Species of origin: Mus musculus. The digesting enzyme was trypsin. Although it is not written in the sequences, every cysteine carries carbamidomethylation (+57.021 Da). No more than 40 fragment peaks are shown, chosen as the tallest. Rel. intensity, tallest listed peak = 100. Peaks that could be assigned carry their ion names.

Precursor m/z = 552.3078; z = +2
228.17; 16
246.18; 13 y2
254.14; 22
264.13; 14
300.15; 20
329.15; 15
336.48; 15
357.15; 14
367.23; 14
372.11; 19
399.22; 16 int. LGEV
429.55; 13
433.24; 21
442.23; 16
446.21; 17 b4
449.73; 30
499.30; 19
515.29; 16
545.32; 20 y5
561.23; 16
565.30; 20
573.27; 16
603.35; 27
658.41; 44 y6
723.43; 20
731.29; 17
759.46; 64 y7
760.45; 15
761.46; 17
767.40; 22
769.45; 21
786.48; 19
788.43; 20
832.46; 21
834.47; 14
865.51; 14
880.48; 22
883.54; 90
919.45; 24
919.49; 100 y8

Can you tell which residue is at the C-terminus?
Lysine (K).

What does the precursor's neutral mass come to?
Subtract 1.00728 from the m/z and multiply the result by 2: 1102.601 Da.

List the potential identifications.
AICTLLGEVK
Confidence: very strong, 99%

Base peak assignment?
m/z 919.49: y8, the last 8 residues (CTLLGEVK), charge 1+.

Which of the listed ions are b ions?
b4.